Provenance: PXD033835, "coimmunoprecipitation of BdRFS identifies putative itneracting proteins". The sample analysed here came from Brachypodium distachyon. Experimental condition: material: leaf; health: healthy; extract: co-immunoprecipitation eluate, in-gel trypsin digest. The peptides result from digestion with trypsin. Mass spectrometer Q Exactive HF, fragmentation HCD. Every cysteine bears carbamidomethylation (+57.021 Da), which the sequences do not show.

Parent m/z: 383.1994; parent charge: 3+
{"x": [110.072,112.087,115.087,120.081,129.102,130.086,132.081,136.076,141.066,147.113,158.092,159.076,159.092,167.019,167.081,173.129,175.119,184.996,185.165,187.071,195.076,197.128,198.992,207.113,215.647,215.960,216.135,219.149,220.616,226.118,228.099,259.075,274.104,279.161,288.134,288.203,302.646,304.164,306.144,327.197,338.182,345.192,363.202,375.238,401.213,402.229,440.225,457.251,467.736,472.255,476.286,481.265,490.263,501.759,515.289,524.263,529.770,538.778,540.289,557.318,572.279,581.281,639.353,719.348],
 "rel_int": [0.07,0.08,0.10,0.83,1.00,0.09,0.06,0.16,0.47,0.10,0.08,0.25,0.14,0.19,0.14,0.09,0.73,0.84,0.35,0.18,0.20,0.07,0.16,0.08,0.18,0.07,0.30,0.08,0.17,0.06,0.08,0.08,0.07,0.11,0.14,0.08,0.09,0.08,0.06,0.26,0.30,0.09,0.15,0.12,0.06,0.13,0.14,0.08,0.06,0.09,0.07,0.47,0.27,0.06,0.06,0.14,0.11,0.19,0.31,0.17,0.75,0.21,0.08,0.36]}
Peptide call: ADGTFVPRER
Conf.: 0.99
Mods: none; Chemical formula: C49H78N16O16; Theoretical neutral mass: 1146.5782 Da; Error: -1.6 ppm; Share of listed intensity explained: 32%; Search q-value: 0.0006; Source protein: RRM domain-containing protein (LOC100841222, I1HLM8); Neutral mass: 1146.576 Da; Order not fixed by the main ion series: G3-T4, F5-V6, P7-R8
Peak labels: y1 = 175.119 | y2 = 304.164 | y4 = 557.318 | y4(2+) = 279.161 | y6(2+) = 402.229 | y8(2+) = 481.265 | y9(2+) = 538.778 | b2 = 187.071 | y1-17 = 158.092 | y4-17 = 540.289 | y5-17 = 639.353 | y8-18(2+) = 472.255 | y9-18(2+) = 529.770 | a2 = 159.076 | internal DGT = 274.104 | internal GTF-18 = 288.134 | internal GTF = 306.144 | imm(R-17) = 112.087 | imm(F) = 120.081